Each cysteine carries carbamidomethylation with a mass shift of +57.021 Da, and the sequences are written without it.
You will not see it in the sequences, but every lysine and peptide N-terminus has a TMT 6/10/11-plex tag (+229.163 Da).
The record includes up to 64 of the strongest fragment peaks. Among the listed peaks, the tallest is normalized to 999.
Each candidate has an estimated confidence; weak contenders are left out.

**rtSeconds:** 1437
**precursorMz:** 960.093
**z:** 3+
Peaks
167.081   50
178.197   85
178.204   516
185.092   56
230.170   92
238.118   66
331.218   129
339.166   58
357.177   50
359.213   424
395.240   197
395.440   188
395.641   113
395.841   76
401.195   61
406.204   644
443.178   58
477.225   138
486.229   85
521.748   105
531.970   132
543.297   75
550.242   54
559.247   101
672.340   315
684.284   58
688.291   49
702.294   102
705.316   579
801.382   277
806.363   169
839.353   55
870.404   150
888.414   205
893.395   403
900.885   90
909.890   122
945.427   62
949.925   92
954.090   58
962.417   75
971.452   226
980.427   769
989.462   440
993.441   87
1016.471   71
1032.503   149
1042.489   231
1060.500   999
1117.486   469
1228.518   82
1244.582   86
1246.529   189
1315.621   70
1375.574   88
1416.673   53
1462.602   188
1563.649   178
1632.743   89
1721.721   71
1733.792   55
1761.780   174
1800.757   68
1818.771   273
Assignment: EPSEESTAPSATSEEHSSTPSDGSSR (confident)
Formula: C111[13C]4H181N32[15N]O53 | Explained intensity: 81% | Cleavages seen: 19 of 25 | Organism: Mus musculus | Precursor neutral mass: 2877.257 Da
Peak identities: 406.204 y4; 705.316 y7; 806.363 y8; 893.395 y9; 980.427 y10; 1117.486 y11; 559.247 y11^2; 1246.529 y12; 1375.574 y13; 688.291 y13^2; 1462.602 y14; 1563.649 y15; 1721.721 y17; 1818.771 y18; 909.890 y18^2; 359.213 b1; 543.297 b3; 672.340 b4; 801.382 b5; 888.414 b6; 989.462 b7; 1060.500 b8; 1244.582 b10; 1315.621 b11; 1416.673 b12; 1632.743 b14; 1761.780 b15; 949.925 b16^2; 993.441 b17^2; 962.417 y10-H2O; 550.242 y11-H2O^2; 1228.518 y12-H2O; 1800.757 y18-H2O; 900.885 y18-H2O^2; 870.404 b6-H2O; 971.452 b7-H2O; 1042.489 b8-H2O; 331.218 a1; 1032.503 a8; 1733.792 a15; 954.090 p-H2O^3; 167.081 PS-H2O internal; 185.092 PS internal; 357.177 STAP internal; 443.178 PSEE internal; 230.170 intact tag

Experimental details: The sample was obtained from Mus musculus. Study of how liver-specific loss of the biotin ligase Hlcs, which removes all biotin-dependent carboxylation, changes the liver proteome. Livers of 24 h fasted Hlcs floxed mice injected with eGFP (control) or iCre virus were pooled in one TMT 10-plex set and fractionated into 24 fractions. Sample details: run type: fraction series; material: liver; genotype: Hlcs floxed; time: 24 h fasted; tmt mix: eGFP-injected control and iCre-injected Hlcs liver knockout; fraction: 10. Protease for the digest: trypsin. MS/MS on Orbitrap Fusion Lumos, fragmentation by HCD.